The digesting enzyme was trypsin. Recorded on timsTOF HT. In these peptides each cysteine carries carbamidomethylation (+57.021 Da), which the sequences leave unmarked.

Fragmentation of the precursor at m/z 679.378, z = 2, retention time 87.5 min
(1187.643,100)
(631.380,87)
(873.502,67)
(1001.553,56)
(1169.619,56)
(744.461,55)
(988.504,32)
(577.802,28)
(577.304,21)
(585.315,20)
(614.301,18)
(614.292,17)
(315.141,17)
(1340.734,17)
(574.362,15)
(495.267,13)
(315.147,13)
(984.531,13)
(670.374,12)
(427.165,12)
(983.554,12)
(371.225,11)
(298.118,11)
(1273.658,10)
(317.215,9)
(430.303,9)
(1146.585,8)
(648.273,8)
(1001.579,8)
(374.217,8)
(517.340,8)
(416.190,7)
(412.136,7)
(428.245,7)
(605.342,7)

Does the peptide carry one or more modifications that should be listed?
No modification to report.

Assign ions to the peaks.
317.215 y3 +LGK, 430.303 y4 +I, 517.340 y5 +S, 574.362 y6 +G, 631.380 y7 +G, 744.461 y8 +L, 873.502 y9 +E, 1001.553 y10 +Q, 1187.643 y11 +W, 614.292 b5, 428.245 y9-H2O++, 983.554 y10-H2O, 984.531 y10-NH3, 1169.619 y11-H2O, 585.315 y11-H2O++, 670.374 parent-H2O++, 315.147 WQ internal

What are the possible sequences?
GIWQELGGSILGK
Estimated confidence: 99%

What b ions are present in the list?
b5.